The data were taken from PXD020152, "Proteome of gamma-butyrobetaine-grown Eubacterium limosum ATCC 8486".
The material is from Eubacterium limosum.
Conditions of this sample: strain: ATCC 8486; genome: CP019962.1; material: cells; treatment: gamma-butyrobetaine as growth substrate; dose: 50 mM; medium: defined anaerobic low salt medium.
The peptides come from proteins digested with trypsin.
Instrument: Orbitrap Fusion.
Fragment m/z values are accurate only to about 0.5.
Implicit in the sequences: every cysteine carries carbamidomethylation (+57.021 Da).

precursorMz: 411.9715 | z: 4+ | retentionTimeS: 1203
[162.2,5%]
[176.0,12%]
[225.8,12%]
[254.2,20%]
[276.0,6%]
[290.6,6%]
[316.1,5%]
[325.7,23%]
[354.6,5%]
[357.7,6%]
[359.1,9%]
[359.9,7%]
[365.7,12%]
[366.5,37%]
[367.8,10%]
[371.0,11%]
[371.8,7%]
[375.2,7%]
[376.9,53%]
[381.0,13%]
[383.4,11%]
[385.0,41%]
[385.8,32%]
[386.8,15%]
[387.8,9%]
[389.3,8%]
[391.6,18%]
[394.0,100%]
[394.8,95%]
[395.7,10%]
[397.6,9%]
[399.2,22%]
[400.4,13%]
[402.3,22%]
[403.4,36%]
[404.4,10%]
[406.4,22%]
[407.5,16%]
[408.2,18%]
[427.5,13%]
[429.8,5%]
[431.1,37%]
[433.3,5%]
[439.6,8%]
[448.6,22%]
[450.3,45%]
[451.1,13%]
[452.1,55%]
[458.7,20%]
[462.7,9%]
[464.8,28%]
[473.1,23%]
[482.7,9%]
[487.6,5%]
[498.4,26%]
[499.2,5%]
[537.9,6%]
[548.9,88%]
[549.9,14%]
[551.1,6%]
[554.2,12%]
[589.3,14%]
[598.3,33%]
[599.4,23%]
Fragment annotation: 498.4 is y9^2+ | 548.9 is y10^2+ +T | 598.3 is y11^2+ +V | 254.2 is b2 +RP | 450.3 is b4 +PV | 225.8 is b4^2+ | 325.7 is b6^2+ +VT | 433.3 is b4-NH3 | 448.6 is y8^2+ or b8^2+ | 451.1 is b4 M+1
Call: RPPVVTVM[Oxidation]GHVDHGK [90%]
Mass error: +0.2 ppm | Bond coverage: 4 of 14 | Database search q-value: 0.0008 | Order not fixed by the main ion series: R1-P2, P3-V4, V7-K15